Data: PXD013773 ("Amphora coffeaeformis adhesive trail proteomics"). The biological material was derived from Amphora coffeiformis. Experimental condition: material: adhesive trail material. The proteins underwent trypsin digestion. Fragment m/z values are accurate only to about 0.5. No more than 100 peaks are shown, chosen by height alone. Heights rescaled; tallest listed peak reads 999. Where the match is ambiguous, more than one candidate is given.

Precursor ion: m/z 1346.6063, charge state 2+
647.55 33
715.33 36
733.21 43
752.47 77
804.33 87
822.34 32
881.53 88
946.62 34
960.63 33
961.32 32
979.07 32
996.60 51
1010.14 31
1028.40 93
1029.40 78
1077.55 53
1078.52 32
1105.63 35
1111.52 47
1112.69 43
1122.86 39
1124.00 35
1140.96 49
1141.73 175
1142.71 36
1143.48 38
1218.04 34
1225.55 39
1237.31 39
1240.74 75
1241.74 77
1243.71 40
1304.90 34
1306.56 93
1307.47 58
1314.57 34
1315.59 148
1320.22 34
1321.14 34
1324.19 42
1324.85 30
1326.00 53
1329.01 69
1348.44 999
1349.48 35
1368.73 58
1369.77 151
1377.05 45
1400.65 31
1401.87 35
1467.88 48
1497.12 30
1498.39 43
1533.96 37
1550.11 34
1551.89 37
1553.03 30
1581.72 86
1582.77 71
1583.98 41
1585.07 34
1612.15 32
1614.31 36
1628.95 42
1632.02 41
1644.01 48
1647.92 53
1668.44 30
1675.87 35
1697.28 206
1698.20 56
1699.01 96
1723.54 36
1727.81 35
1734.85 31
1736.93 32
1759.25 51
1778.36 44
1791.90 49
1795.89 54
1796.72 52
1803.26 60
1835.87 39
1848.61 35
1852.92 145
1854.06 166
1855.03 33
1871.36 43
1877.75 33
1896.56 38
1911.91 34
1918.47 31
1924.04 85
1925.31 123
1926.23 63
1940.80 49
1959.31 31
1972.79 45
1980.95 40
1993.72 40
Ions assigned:
752.47: y7
881.53: y8 +E
1028.40: y9 +M[Oxidation]
1141.73: y10 +L
1240.74: y11 +V
1368.73: y12 +Q
1467.88: y13 +V
1581.72: y14 +N
1795.89: y16 +VD
1852.92: y17 +G
1924.04: y18 +A
996.60: b11
1111.52: b12 +D
1324.85: b14 +NV
1551.89: b16 +QV
1647.92: b17-NH3
1029.40: y9 13C
1142.71: y10 13C
1553.03: b16 13C
1582.77: y14 13C
1796.72: y16 13C
1854.06: y17 13C
Call: TTGSTSFSAGVDNVQVLM[Oxidation]EC[Carbamidomethyl]TEGGTK - 0.99
Modifications: oxidation on M18 and carbamidomethylation on C20; Theoretical neutral mass: 2691.2004 Da; Mass error: -0.9 ppm; Share of listed intensity explained: 26%; Backbone bonds with an ion: 12 of 25; Protein: VWFD domain-containing protein (A0A516EZ45); Position in protein: 294-319; Neutral mass: 2691.198 Da; Residues whose order the peaks leave open: T1-S8, C20-K26